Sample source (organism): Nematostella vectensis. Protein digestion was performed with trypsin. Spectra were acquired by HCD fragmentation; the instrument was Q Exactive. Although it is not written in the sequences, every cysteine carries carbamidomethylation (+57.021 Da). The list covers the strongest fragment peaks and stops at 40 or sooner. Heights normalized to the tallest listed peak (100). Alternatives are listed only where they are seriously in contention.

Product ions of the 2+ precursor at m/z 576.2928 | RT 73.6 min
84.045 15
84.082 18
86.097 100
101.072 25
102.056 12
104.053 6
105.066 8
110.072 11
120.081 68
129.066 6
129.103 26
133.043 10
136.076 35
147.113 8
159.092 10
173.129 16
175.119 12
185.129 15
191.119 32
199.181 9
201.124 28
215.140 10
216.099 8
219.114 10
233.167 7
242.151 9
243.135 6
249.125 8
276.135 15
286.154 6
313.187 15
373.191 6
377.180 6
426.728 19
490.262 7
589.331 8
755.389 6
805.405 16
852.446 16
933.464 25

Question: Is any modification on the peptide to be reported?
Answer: No, none.

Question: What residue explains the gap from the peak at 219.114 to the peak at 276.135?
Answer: The difference is 57.021, which corresponds to glycine (G), residue mass 57.021.

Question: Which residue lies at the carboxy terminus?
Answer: Arginine, symbol R.

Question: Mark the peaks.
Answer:
y1 +R	175.119
y3 +SD	377.180
y4 +L	490.262
y5 +V	589.331
y7 +SE	805.405
y9 +GA	933.464
b2 +AF	219.114
b3 +G	276.135
a2	191.119
internal GA-CO	101.072
internal GA	129.066
internal LS-CO	173.129
internal LS	201.124
internal GAS	216.099
Imm-E-H2O	84.045
Imm-L/I	86.097
Imm-E	102.056
Imm-F	120.081

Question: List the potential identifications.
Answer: AFGASEVLSDR
Match confidence: very strong